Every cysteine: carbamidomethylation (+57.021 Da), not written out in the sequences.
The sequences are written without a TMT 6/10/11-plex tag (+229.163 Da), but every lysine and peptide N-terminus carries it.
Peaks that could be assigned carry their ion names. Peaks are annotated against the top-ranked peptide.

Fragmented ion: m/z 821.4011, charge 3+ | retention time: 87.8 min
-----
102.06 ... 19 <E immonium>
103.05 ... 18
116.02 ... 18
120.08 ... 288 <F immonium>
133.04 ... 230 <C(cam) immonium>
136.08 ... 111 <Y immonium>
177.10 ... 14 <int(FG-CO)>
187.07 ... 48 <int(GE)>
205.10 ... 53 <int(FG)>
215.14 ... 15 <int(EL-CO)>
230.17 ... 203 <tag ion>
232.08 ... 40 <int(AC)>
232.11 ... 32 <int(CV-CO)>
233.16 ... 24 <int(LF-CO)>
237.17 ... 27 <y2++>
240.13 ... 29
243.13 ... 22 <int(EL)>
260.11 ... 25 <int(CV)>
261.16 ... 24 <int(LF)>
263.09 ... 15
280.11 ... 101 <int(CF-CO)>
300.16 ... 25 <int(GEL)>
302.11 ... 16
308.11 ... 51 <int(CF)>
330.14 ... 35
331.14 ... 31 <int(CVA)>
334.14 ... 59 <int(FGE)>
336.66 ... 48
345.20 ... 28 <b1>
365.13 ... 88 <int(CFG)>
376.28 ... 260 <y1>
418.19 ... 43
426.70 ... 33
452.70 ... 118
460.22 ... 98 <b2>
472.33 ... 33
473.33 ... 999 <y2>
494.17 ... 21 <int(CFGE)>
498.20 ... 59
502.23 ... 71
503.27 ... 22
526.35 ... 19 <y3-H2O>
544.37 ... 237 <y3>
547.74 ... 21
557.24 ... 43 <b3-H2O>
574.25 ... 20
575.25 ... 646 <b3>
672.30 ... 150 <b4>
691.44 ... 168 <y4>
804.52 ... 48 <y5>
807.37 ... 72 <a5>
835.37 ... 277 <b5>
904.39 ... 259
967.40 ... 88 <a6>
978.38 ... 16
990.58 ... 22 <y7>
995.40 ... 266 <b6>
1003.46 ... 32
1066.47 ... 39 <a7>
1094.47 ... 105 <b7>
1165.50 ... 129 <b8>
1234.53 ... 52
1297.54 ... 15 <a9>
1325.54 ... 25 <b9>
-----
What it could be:
  DDDPYCVACFGELFAPK, 99%
Elemental formula: C105[13C]8H166N22[15N]2O33S2
Calculated monoisotopic mass: 2461.1700 Da
Explained intensity: 85%

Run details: The specimen is from Mus musculus. The sample was digested using trypsin. The instrument used was Q Exactive HF.